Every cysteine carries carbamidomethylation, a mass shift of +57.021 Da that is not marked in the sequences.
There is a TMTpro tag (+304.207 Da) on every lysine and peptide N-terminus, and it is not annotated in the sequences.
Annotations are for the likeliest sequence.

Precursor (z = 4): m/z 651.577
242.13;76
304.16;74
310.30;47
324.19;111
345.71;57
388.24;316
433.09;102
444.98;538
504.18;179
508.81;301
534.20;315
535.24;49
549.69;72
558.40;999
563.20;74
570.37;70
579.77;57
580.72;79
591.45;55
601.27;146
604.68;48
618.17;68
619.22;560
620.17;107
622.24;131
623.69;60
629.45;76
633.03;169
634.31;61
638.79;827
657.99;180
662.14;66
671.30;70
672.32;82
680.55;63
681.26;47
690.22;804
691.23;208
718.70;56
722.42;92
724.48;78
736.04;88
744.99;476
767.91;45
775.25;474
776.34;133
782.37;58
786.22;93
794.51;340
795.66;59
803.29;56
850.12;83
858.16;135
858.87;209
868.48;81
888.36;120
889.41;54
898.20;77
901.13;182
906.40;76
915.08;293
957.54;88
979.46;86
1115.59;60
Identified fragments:
mz,ion
304.16,y2
324.19,b3²⁺
345.71,y6²⁺
388.24,b4²⁺
433.09,y3
504.18,y4
508.81,b6²⁺
534.20,b2
535.24,b2+i
558.40,b7²⁺
580.72,y10²⁺
601.27,y5-H2O
619.22,y5
620.17,y5+i
622.24,b8²⁺
657.99,b9²⁺
681.26,y12²⁺
690.22,y6
691.23,y6+i
722.42,b10²⁺
744.99,y13²⁺
775.25,b4
776.34,b4+i
786.22,b11²⁺ or y7-NH3
794.51,y14²⁺
803.29,y7
858.87,y15²⁺
888.36,b5
889.41,b5+i
901.13,b13²⁺
915.08,y16²⁺
957.54,b14²⁺
979.46,y17²⁺
1115.59,b7
Peptide candidates:
* NDLQLQVQAEQDNLADAEER (secure)
Bond coverage: 15 of 19
Protein's organism: Homo sapiens
Residues the ladder does not order: N1-D2, Q11-N13, E19-R20

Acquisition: Sample origin: Homo sapiens. The study asks how extracellular matrix remodelling in heart failure changes the RNA-binding protein hnRNPC, its localisation to the sarcomeric Z-disk, and alternative splicing. The proteomics part uses hnRNPC immunoprecipitation and TMT-labelled quantitative proteomics. Enzyme: trypsin. Peptides were fragmented with CID and the spectra were recorded on Orbitrap Fusion Lumos. The fragment scans are low resolution (about ±0.5 m/z).